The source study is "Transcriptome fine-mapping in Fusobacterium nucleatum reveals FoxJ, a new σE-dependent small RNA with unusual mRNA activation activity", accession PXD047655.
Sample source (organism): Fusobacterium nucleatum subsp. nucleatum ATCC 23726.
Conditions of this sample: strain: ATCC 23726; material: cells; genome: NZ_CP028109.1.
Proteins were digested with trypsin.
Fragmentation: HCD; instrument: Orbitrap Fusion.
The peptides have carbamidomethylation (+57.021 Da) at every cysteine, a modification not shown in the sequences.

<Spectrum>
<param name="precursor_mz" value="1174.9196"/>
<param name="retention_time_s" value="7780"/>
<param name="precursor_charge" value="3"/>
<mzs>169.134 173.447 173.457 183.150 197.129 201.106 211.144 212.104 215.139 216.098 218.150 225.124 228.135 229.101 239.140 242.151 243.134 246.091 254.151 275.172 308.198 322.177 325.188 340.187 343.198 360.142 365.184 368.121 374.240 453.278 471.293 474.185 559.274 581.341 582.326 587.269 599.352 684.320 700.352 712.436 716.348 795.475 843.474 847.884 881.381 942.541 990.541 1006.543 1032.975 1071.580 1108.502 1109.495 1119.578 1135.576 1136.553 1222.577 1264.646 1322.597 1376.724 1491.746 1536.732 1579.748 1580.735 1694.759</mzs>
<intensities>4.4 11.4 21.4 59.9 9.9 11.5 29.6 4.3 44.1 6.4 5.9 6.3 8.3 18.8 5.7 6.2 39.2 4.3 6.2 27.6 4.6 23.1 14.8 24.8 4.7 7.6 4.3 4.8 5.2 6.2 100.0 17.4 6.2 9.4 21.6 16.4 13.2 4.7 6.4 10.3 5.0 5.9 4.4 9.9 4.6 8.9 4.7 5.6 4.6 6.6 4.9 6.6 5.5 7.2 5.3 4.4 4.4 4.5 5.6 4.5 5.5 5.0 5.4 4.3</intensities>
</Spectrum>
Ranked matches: {"ELPLPMMNILNGGAHADSAVDLQEFM(+15.99)IQPVGAK": "weak", "ELPLPM(+15.99)MNILNGGAHADSAVDLQEFMIQPVGAK": "very weak", "ELPLPMM(+15.99)NILNGGAHADSAVDLQEFMIQPVGAK": "very weak"}
These differ only in where the modification sits.
Assigned peaks (first sequence): y2 = 218.150 | y3 = 275.172 | y4 = 374.240 | y5 = 471.293 | y6 = 599.352 | y7 = 712.436 | y9 = 1006.543 | y10 = 1135.576 | y12 = 1376.724 | y13 = 1491.746 | b2 = 243.134 | b3 = 340.187 | y6-NH3 = 582.326 | y8-CH4SO = 795.475 | y9-CH4SO = 942.541 | y10-CH4SO = 1071.580 | b2-H2O = 225.124 | b3-H2O = 322.177 | a2 = 215.139 | internal PV-CO = 169.134 | internal LP-CO = 183.150 | internal PV = 197.129 | internal PM-CO = 201.106 | internal LP = 211.144 | internal NI = 228.135 | internal PM = 229.101 | internal LQ = 242.151 | internal MN = 246.091 | internal PVG = 254.151 | internal PLP = 308.198 | internal QPV = 325.188 | internal PMM = 360.142 | internal PMMN = 474.185 | internal PMMNI = 587.269 | internal PLPMMN = 684.320 | internal PMMNIL = 700.352